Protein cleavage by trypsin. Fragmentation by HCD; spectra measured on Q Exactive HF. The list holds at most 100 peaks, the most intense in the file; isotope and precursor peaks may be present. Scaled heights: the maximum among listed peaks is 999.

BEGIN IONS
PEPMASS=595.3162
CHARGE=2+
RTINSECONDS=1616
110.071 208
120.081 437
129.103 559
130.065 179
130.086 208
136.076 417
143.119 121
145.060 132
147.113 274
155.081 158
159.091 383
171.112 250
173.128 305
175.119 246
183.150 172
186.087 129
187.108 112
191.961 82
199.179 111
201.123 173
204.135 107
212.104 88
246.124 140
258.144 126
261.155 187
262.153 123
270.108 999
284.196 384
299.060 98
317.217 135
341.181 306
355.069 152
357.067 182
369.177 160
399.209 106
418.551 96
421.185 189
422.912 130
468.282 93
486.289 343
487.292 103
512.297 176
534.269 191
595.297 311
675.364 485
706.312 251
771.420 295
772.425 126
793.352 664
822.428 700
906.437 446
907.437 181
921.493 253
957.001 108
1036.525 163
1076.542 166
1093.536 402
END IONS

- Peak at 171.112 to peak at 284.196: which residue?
  The difference is 113.084, which corresponds to leucine or isoleucine (L/I), residue mass 113.084.

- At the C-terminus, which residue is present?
  It is lysine (K).

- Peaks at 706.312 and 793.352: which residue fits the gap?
  Peak-to-peak difference 87.040; matches serine (S), residue mass 87.032.

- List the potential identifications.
  1. LGILSGDLC[+57.0215]NK 99%

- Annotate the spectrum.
  - y7, 793.352
- y1-H2O, 129.103
- y8, 906.437
- b3, 284.196
- y1, 147.113
- y6, 706.312
- b2, 171.112
- y1-NH3, 130.086
- y4, 534.269
- y3, 421.185
- y2, 261.155
- y8 M+1, 907.437
- y10, 1076.542
- internal-LSG, 258.144
- a2, 143.119

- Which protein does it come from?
  phenylalanine--tRNA ligase (H312_01676, A0A059F0S2), residues 503 to 513.

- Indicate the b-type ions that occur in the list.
  b2 and b3.